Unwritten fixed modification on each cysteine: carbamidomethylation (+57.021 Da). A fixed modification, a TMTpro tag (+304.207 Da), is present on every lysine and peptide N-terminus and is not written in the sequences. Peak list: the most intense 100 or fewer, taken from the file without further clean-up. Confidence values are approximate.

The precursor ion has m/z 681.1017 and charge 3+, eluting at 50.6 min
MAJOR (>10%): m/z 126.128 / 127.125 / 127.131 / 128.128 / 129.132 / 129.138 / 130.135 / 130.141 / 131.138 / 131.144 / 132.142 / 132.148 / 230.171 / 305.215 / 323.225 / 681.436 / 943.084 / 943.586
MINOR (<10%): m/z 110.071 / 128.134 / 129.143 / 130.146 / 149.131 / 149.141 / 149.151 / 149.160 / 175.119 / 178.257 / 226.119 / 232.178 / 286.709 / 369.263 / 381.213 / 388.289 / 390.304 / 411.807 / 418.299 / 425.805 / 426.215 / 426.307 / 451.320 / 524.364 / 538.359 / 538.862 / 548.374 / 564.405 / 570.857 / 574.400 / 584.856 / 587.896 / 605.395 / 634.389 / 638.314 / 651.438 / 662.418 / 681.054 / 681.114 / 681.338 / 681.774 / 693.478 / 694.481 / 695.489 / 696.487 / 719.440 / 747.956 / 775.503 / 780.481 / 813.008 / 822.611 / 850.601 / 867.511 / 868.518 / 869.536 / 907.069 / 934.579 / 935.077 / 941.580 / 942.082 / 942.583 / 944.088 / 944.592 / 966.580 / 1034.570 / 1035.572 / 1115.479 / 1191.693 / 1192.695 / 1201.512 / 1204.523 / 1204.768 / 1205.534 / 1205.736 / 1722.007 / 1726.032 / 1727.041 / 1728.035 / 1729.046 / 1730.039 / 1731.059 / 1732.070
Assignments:
564.405 y2 +KL
651.438 y3 +S
780.481 y4 +E
867.511 y5 +S
966.580 y6 +V
1191.693 y8 +PQ
418.299 b1 +L
850.601 b2 +K
425.805 b2^2
538.359 b4^2 +PQ
587.896 b5^2 +V
390.304 a1
822.611 a2
305.215 whole tag
126.128 tag reporter
127.125 tag reporter
127.131 tag reporter
128.128 tag reporter
128.134 tag reporter
129.132 tag reporter
129.138 tag reporter
129.143 tag reporter
130.135 tag reporter
130.141 tag reporter
130.146 tag reporter
131.138 tag reporter
131.144 tag reporter
132.142 tag reporter
132.148 tag reporter
426.307 b2^2 isotope
538.862 b4^2 isotope
868.518 y5 isotope
1192.695 y8 isotope
Peptide call: LKPQVSESKL
Assignment confidence: firm
Other candidates: none
Mods: only the fixed ones; Elemental formula: C74[13C]21H164N16[15N]6O25; Mass error: +3.3 ppm; Cleavages seen: 7 of 9; From protein: Acyl-coenzyme A thioesterase 8 (Acot8, P58137); Residues: 311-320; Species: Mus musculus; Order not fixed by the main ion series: P3-Q4, K9-L10

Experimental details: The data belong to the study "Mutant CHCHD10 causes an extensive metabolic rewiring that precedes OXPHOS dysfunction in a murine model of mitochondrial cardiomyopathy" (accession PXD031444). Organism of origin: Mus musculus. Proteolytic enzyme: trypsin. MS instrument: Orbitrap Fusion Lumos | fragmentation: HCD.